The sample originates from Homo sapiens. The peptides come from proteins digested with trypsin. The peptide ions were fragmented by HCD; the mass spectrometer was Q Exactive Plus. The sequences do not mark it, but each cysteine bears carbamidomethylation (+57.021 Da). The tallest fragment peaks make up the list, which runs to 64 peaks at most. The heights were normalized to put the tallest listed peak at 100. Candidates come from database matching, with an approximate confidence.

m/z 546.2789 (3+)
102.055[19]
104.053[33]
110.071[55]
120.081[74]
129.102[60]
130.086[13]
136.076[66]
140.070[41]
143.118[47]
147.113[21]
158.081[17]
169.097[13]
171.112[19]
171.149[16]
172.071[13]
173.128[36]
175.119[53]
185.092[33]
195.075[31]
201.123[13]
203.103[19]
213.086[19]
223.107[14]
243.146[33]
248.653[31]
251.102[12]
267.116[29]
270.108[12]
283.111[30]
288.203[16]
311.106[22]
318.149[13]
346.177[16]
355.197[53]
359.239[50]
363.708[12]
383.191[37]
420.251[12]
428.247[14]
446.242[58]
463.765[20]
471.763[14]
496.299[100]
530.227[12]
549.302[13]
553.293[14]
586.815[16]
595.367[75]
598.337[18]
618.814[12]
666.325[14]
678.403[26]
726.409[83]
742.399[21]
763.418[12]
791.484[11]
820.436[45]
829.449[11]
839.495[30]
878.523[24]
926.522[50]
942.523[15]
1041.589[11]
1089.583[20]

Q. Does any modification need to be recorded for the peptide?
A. Yes (oxidation on M5).

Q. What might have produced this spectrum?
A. ETGLM(ox)YSIMVHALR
Certainty: near certain, 99%

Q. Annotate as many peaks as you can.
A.
m/z 175.119: y1
m/z 288.203: y2
m/z 359.239: y3
m/z 496.299: y4
m/z 248.653: y4++
m/z 595.367: y5
m/z 726.409: y6
m/z 363.708: y6++
m/z 839.495: y7
m/z 420.251: y7++
m/z 926.522: y8
m/z 463.765: y8++
m/z 1089.583: y9
m/z 618.814: y10++
m/z 355.197: y6-NH3++
m/z 586.815: y10-CH4SO++
m/z 213.086: b2-H2O
m/z 270.108: b3-H2O
m/z 383.191: b4-H2O
m/z 530.227: b5-H2O
m/z 102.055: a1
m/z 203.103: a2
m/z 143.118: internal-GL-CO
m/z 171.112: internal-GL
m/z 173.128: internal-SI-CO
m/z 201.123: internal-SI
m/z 223.107: internal-YS-CO
m/z 251.102: internal-YS
m/z 283.111: internal-M(ox)Y-CO
m/z 311.106: internal-M(ox)Y
m/z 318.149: internal-GLM(ox)
m/z 104.053: imm(M)
m/z 110.071: imm(H)
m/z 136.076: imm(Y)

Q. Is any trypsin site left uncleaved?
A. Zero.

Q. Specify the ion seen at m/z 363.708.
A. The signal at m/z 363.708 corresponds to y6++, namely the last 6 residues (MVHALR), charge 2+.